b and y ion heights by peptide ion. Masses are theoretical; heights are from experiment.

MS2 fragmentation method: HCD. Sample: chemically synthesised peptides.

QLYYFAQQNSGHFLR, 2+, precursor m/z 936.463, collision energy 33
m/z 175.119, ab 350, label y1
m/z 242.150, ab 496, label b2
m/z 288.203, ab 156, label y2
m/z 405.213, ab 563, label b3
m/z 435.271, ab 147, label y3
m/z 572.330, ab 100, label y4
m/z 579.294, ab 34, label y10(2+)
m/z 629.352, ab 152, label y5
m/z 652.828, ab 52, label y11(2+)
m/z 716.384, ab 166, label y6
m/z 734.360, ab 33, label y12(2+)
m/z 830.427, ab 345, label y7
m/z 958.485, ab 367, label y8
m/z 1086.544, ab 565, label y9
m/z 1157.581, ab 1000, label y10
m/z 1304.649, ab 695, label y11
m/z 1467.713, ab 617, label y12
m/z 1630.776, ab 345, label y13

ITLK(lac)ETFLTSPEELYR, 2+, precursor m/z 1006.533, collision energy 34
m/z 175.119, ab 188, label y1
m/z 215.139, ab 210, label b2
m/z 338.182, ab 93, label y2
m/z 451.266, ab 144, label y3
m/z 528.339, ab 70, label b4
m/z 580.309, ab 152, label y4
m/z 657.382, ab 51, label b5
m/z 709.352, ab 22, label y5
m/z 758.429, ab 20, label b6
m/z 806.404, ab 569, label y6
m/z 893.436, ab 688, label y7
m/z 905.498, ab 23, label b7
m/z 994.484, ab 1000, label y8
m/z 1107.568, ab 771, label y9
m/z 1254.636, ab 613, label y10
m/z 1355.684, ab 917, label y11
m/z 1484.727, ab 789, label y12
m/z 1684.843, ab 171, label y13
m/z 1797.927, ab 43, label y14

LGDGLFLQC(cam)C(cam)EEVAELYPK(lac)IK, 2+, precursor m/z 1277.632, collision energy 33
m/z 147.113, ab 51, label y1
m/z 171.113, ab 62, label b2
m/z 260.197, ab 57, label y2
m/z 286.140, ab 136, label b3
m/z 343.161, ab 121, label b4
m/z 456.245, ab 81, label b5
m/z 460.313, ab 104, label y3
m/z 557.366, ab 1000, label y4
m/z 603.314, ab 82, label b6
m/z 716.398, ab 42, label b7
m/z 720.429, ab 208, label y5
m/z 833.513, ab 102, label y6
m/z 962.556, ab 73, label y7
m/z 1033.593, ab 139, label y8

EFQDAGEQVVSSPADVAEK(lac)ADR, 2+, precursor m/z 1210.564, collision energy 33
m/z 175.119, ab 399, label y1
m/z 290.146, ab 67, label y2
m/z 361.183, ab 103, label y3
m/z 561.299, ab 167, label y4
m/z 648.262, ab 59, label b6
m/z 761.379, ab 160, label y6
m/z 777.305, ab 107, label b7
m/z 860.447, ab 295, label y7
m/z 905.364, ab 90, label b8
m/z 975.474, ab 64, label y8
m/z 1143.564, ab 643, label y10
m/z 1230.596, ab 508, label y11
m/z 1317.628, ab 1000, label y12
m/z 1416.697, ab 573, label y13
m/z 1515.765, ab 294, label y14
m/z 1829.888, ab 134, label y17

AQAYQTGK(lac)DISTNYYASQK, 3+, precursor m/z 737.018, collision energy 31
m/z 136.074, ab 354, label imm. Y
m/z 147.113, ab 153, label y1
m/z 200.103, ab 1000, label b2
m/z 271.140, ab 601, label b3
m/z 275.171, ab 129, label y2
m/z 298.656, ab 1, label y5(2+)
m/z 362.203, ab 404, label y3
m/z 380.187, ab 21, label y6(2+)
m/z 433.241, ab 481, label y4
m/z 434.203, ab 263, label b4
m/z 437.209, ab 1, label y7(2+)
m/z 487.733, ab 13, label y8(2+)
m/z 518.241, ab 45, label b9(2+)
m/z 531.249, ab 22, label y9(2+)
m/z 562.262, ab 209, label b5
m/z 574.783, ab 7, label b10(2+)
m/z 596.304, ab 461, label y5
m/z 618.299, ab 35, label b11(2+)
m/z 645.304, ab 65, label y11(2+)
m/z 663.310, ab 100, label b6
m/z 720.331, ab 71, label b7
m/z 745.362, ab 14, label y12(2+)
m/z 759.367, ab 363, label y6
m/z 773.873, ab 7, label y13(2+)
m/z 824.397, ab 12, label y14(2+)
m/z 873.410, ab 366, label y7
m/z 888.907, ab 8, label b15(2+)
m/z 920.447, ab 72, label b8
m/z 924.426, ab 5, label b16(2+)
m/z 969.958, ab 5, label y16(2+)
m/z 974.458, ab 288, label y8
m/z 1035.474, ab 309, label b9
m/z 1061.490, ab 813, label y9
m/z 1148.558, ab 31, label b10
m/z 1174.574, ab 111, label y10
m/z 1235.590, ab 14, label b11
m/z 1289.601, ab 153, label y11
m/z 1489.717, ab 7, label y12
m/z 1546.738, ab 22, label y13

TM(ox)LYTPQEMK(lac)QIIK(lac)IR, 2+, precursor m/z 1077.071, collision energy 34
m/z 175.119, ab 203, label y1
m/z 249.090, ab 622, label b2
m/z 288.203, ab 68, label y2
m/z 362.174, ab 422, label b3
m/z 488.319, ab 151, label y3
m/z 525.238, ab 67, label b4
m/z 601.403, ab 87, label y4
m/z 626.285, ab 20, label b5
m/z 714.487, ab 76, label y5
m/z 764.432, ab 75, label y11(2+)
m/z 842.546, ab 77, label y6
m/z 1042.662, ab 103, label y7
m/z 1173.702, ab 101, label y8
m/z 1302.745, ab 115, label y9
m/z 1430.804, ab 62, label y10
m/z 1527.856, ab 1000, label y11
m/z 1628.904, ab 259, label y12
m/z 1791.967, ab 92, label y13
m/z 1905.051, ab 35, label y14

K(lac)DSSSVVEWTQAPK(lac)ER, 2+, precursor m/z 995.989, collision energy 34
m/z 175.119, ab 420, label y1
m/z 304.162, ab 58, label y2
m/z 316.150, ab 443, label b2
m/z 403.182, ab 380, label b3
m/z 601.330, ab 1000, label y4
m/z 672.367, ab 543, label y5
m/z 676.315, ab 73, label b6
m/z 800.426, ab 258, label y6
m/z 901.474, ab 672, label y7
m/z 904.426, ab 66, label b8
m/z 1087.553, ab 767, label y8
m/z 1216.596, ab 872, label y9
m/z 1315.664, ab 762, label y10
m/z 1414.733, ab 139, label y11
m/z 1501.765, ab 186, label y12
m/z 1588.797, ab 94, label y13

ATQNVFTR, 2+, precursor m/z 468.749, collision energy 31
m/z 173.092, ab 323, label b2
m/z 175.119, ab 396, label y1
m/z 261.655, ab 24, label y4(2+)
m/z 276.167, ab 270, label y2
m/z 301.151, ab 35, label b3
m/z 382.706, ab 36, label y6(2+)
m/z 415.194, ab 62, label b4
m/z 423.235, ab 758, label y3
m/z 433.230, ab 100, label y7(2+)
m/z 514.262, ab 36, label b5
m/z 522.303, ab 411, label y4
m/z 636.346, ab 1000, label y5
m/z 661.330, ab 3, label b6
m/z 762.378, ab 7, label b7
m/z 764.405, ab 750, label y6
m/z 865.453, ab 32, label y7

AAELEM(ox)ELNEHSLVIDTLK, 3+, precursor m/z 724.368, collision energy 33
m/z 130.602, ab 24, label y2(2+)
m/z 143.081, ab 1000, label b2
m/z 147.113, ab 464, label y1
m/z 260.197, ab 178, label y2
m/z 272.124, ab 789, label b3
m/z 361.245, ab 398, label y3
m/z 385.208, ab 80, label b4
m/z 476.271, ab 273, label y4
m/z 513.303, ab 133, label y9(2+)
m/z 589.356, ab 329, label y5
m/z 634.846, ab 262, label y11(2+)
m/z 688.424, ab 187, label y6
m/z 691.388, ab 202, label y12(2+)
m/z 755.909, ab 195, label y13(2+)
m/z 801.508, ab 154, label y7
m/z 829.427, ab 362, label y14(2+)
m/z 888.540, ab 476, label y8
m/z 893.948, ab 346, label y15(2+)
m/z 950.490, ab 222, label y16(2+)
m/z 1015.012, ab 51, label y17(2+)
m/z 1025.599, ab 273, label y9
m/z 1154.642, ab 130, label y10
m/z 1268.684, ab 272, label y11
m/z 1381.769, ab 73, label y12
m/z 1510.811, ab 57, label y13

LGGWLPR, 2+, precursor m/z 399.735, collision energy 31
m/z 171.113, ab 249, label b2
m/z 175.119, ab 131, label y1
m/z 228.134, ab 64, label b3
m/z 272.172, ab 185, label y2
m/z 314.682, ab 3, label y5(2+)
m/z 385.256, ab 228, label y3
m/z 414.214, ab 27, label b4
m/z 571.335, ab 99, label y4
m/z 628.357, ab 420, label y5
m/z 685.378, ab 1000, label y6

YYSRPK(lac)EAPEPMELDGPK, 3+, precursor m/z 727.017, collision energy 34
m/z 147.113, ab 70, label y1
m/z 244.166, ab 82, label y2
m/z 301.187, ab 509, label y3
m/z 327.134, ab 54, label b2
m/z 416.214, ab 132, label y4
m/z 434.222, ab 49, label b6(2+)
m/z 443.721, ab 239, label y8(2+)
m/z 498.743, ab 57, label b7(2+)
m/z 529.298, ab 141, label y5
m/z 534.261, ab 106, label b8(2+)
m/z 556.768, ab 28, label y10(2+)
m/z 570.267, ab 113, label b4
m/z 582.788, ab 12, label b9(2+)
m/z 647.309, ab 16, label b10(2+)
m/z 658.341, ab 207, label y6
m/z 667.320, ab 12, label b5
m/z 789.381, ab 210, label y7
m/z 867.436, ab 52, label b6
m/z 883.443, ab 11, label y15(2+)
m/z 886.434, ab 1000, label y8
m/z 926.959, ab 161, label y16(2+)
m/z 996.479, ab 439, label b7
m/z 1008.491, ab 62, label y17(2+)
m/z 1015.477, ab 90, label y9
m/z 1067.516, ab 522, label b8
m/z 1112.529, ab 327, label y10
m/z 1164.568, ab 8, label b9
m/z 1183.566, ab 36, label y11
m/z 1293.611, ab 161, label b10
m/z 1609.778, ab 10, label y14